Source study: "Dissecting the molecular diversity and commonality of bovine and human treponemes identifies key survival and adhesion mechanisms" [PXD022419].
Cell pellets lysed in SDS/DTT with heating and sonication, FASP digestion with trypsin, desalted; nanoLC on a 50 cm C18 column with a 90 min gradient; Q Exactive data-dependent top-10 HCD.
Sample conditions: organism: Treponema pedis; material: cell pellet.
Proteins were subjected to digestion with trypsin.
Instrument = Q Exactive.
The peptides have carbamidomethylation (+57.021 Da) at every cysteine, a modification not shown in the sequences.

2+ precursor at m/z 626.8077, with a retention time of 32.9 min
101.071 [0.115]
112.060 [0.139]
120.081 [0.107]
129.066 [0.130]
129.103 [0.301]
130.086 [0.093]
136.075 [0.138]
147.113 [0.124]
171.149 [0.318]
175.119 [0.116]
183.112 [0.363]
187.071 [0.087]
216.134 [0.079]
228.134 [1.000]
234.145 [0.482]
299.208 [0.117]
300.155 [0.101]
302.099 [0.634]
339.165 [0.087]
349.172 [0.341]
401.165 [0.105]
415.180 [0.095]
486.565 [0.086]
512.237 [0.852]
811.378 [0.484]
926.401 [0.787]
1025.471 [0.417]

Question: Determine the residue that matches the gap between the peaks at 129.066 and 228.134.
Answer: For a gap of 99.068, the match is valine (V), with residue mass 99.068.

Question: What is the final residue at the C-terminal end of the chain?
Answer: K, lysine.

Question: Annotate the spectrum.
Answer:
mz,ion
101.071,a2
129.066,b2
129.103,y1-H2O
130.086,y1-NH3
136.075,imm(Y)
147.113,y1
187.071,internal GE
216.134,y2-H2O
228.134,b3
234.145,y2
300.155,internal GEI
302.099,internal DGE
349.172,y3
401.165,internal VDGE
415.180,internal DGEI
512.237,y4
811.378,y7
926.401,y8
1025.471,y9

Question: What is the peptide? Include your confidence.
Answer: GAVVDGEIYDSK (prob. 99%)

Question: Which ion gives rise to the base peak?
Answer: The ion observed at m/z 228.134 is b3. It represents the first 3 residues (GAV), charge 1+.